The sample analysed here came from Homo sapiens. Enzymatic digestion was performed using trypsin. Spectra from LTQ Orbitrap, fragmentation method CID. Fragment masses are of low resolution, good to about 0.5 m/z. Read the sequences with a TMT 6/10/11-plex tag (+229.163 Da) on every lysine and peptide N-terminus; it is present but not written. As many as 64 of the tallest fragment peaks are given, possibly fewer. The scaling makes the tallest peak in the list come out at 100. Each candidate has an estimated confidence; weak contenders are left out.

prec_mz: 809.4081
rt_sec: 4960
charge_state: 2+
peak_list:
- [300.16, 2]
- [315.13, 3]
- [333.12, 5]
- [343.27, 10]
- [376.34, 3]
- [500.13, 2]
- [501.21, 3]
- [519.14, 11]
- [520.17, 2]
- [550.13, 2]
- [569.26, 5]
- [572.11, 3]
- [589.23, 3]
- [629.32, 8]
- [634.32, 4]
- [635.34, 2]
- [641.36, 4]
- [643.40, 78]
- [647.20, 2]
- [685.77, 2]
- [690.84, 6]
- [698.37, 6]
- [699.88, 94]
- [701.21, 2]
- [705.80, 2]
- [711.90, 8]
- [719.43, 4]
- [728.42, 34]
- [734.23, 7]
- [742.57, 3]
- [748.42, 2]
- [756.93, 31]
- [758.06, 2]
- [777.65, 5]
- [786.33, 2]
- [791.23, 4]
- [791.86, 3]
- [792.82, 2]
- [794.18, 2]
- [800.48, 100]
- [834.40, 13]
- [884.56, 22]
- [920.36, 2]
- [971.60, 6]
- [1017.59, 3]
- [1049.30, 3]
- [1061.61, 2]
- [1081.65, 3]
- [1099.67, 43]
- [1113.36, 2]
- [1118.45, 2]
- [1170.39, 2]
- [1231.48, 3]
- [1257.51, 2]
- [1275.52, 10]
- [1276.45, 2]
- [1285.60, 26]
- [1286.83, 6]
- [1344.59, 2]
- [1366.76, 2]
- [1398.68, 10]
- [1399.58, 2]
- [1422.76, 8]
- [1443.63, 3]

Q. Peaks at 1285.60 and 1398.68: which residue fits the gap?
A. The residue mass of leucine or isoleucine (L/I) is 113.08, which matches the gap of 113.08.

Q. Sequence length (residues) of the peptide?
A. 12 residues.

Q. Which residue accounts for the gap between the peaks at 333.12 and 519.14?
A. The residue mass of tryptophan (W) is 186.08, which matches the gap of 186.02.

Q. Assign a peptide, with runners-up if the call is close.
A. LPEEWSQWLGGS [99%]

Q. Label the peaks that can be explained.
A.
  800.48 precursor-18(2+)
  1099.67 b7
  1285.60 b8
  884.56 b5
  519.14 y5
  1398.68 b9
  343.27 b1
  1275.52 y11
  629.32 y6-18
  734.23 y7
  971.60 b6
  698.37 b4
  569.26 b3
  333.12 y4
  1081.65 b7-18
  1049.30 y9
  501.21 y5-18
  920.36 y8
  647.20 y6
  1276.45 y11+i
  1399.58 b9+i
  520.17 y5+i